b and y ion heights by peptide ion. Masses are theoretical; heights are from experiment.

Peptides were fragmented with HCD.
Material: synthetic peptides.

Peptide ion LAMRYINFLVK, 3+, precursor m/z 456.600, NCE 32
147.113 52 y1
185.128 15 b2
236.639 1 b4++
246.181 38 y2
359.265 11 y3
431.734 1 b7++
472.270 7 b4
505.268 3 b8++
506.334 8 y4
526.816 4 y8++
592.336 52 y9++
620.377 11 y5
627.855 100 y10++
635.333 13 b5
733.461 2 y6
748.417 3 b6
862.460 8 b7
1009.529 40 b8
1122.613 1 b9

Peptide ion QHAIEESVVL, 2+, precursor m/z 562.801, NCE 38
132.102 55 y1
231.170 81 y2
266.125 72 b2
290.148 4 b5++
337.162 100 b3
450.246 40 b4
579.289 35 b5
708.331 43 b6
795.363 60 b7
894.432 24 b8

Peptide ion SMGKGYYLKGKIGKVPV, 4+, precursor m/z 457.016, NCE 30
118.086 7 y1
215.139 100 y2
219.080 10 b2
276.101 1 b3
306.708 2 y6++
314.207 7 y3
346.906 2 y10+++
401.260 2 y11+++
455.615 1 y12+++
461.218 1 b5
463.313 9 y9++
474.622 2 y13+++
499.324 7 y5
504.618 2 b14+++
517.320 6 y14+++
519.855 9 y10++
536.328 71 y15+++
537.641 12 b15+++
569.992 4 b16+++
580.008 18 y16+++
601.387 8 y11++
607.324 4 b11++
612.408 4 y6
624.281 5 b6
682.919 5 y12++
711.429 20 y13++
787.344 3 b7
797.524 4 y8
803.988 1 y15++
805.958 2 b15++
900.428 1 b8
925.619 1 y9

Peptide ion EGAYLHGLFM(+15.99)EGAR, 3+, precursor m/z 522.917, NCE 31
175.119 13 y1
187.071 3 b2
246.156 6 y2
290.131 17 y5++
303.178 61 y3
363.666 22 y6++
432.220 100 y4
517.248 56 y9++
573.790 26 y10++
579.255 55 y5
655.322 19 y11++
690.840 13 y12++
719.351 16 y13++
726.324 24 y6
839.408 3 y7
896.429 31 y8
1033.488 3 y9

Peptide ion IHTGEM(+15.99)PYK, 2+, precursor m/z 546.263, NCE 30
147.113 12 y1
251.150 100 b2
310.176 4 y2
343.152 5 b6++
352.198 13 b3
391.679 1 b7++
407.229 29 y3
489.721 78 y8++
538.262 5 b5
554.264 7 y4
683.307 1 y5
685.297 14 b6
740.328 24 y6
841.376 97 y7
945.413 4 b8
978.435 4 y8

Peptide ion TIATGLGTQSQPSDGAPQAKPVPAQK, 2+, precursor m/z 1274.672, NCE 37
215.139 13 b2
275.171 8 y2
286.176 5 b3
346.208 6 y3
443.261 100 y4
542.330 4 y5
557.329 3 b6
639.382 47 y6
697.375 6 y14++
767.477 16 y7
838.515 7 y8
1063.626 33 y10
1134.663 3 y11
1191.684 20 y12
1393.743 3 y14
1490.796 35 y15
1705.887 4 y17
1833.945 3 y18

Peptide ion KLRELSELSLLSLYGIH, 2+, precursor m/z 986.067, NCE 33
156.077 100 y1
269.161 10 y2
326.182 13 y3
398.287 2 b3
485.290 3 b8++
489.246 8 y4
528.806 7 b9++
585.348 9 b10++
602.330 2 y5
641.890 4 b11++
685.406 6 b12++
689.362 3 y6
856.489 5 b7
969.573 3 b8

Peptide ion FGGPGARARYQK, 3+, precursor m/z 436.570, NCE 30
147.113 2 y1
205.097 5 b2
262.119 1 b3
438.235 1 y3
475.270 1 y8++
517.270 10 b10++
523.796 7 y9++
552.307 26 y10++
580.818 100 y11++
665.373 1 y5

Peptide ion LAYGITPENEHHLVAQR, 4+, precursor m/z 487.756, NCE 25
175.119 2 y1
185.128 22 b2
303.178 1 y2
348.192 1 b3
362.217 1 y6++
368.528 1 y9+++
374.215 3 y3
405.213 6 b4
430.746 3 y7++
443.893 29 y11+++
473.283 5 y4
477.576 14 y12+++
495.267 1 y8++
515.271 3 y13+++
518.297 6 b5
534.278 4 y14+++
552.289 10 y9++
586.367 3 y5
588.632 18 y15+++
591.969 1 b16+++
612.311 1 y16+++
616.810 6 y10++
619.345 1 b6
665.337 100 y11++
715.860 47 y12++
723.426 2 y6
772.402 6 y13++
800.913 22 y14++
860.485 1 y7
882.445 1 y15++